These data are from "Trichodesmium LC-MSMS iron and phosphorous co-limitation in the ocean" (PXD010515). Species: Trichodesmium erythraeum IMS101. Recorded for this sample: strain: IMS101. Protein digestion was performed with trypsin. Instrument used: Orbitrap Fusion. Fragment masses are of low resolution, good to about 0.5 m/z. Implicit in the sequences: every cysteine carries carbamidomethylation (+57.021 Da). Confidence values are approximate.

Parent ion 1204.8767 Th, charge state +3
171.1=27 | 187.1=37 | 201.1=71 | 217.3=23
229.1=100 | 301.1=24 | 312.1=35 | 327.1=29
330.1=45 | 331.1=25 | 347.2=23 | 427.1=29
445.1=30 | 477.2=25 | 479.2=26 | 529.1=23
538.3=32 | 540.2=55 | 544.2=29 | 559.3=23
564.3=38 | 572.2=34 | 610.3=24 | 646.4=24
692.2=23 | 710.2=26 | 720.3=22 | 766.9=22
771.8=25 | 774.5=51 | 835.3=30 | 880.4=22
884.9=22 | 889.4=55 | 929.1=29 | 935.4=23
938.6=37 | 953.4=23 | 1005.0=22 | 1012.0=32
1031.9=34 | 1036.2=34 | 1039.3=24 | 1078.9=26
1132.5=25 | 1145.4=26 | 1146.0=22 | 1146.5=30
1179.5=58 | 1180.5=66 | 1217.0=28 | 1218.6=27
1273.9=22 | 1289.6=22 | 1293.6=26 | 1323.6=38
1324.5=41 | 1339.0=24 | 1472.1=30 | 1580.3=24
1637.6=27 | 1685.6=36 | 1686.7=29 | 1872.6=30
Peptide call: VEIDTLSYQEGAQAVHWSCDGSPEFEISNSTR
Confidence in the match: highly likely, 90%
Molecular formula: C154H230N42O57S; Theoretical neutral mass: 3611.6111 Da; Precursor error: -0.8 ppm; Intensity explained: 33%; Cleavages seen: 9 of 31; From protein: ATP-binding region, ATPase-like (Tery_4127, Q10X89); Location: 135-166; Species: Trichodesmium erythraeum; Observed mass: 3611.608 Da
Interpreted peaks: 229.1 (b2) | 201.1 (a2) | 1180.5 (y21-H2O++) | 1179.5 (y10) | 540.2 (b5-H2O) | 564.3 (y5) | 1323.6 (y12) | 1685.6 (y15) | 1472.1 (y26++) | 1686.7 (y15 13C) | 1078.9 (b19-H2O++) | 477.2 (y4) | 953.4 (y8) | 935.4 (y8-H2O) | 1289.6 (b12-NH3) | 1005.0 (y17++) | 1146.0 (b20++)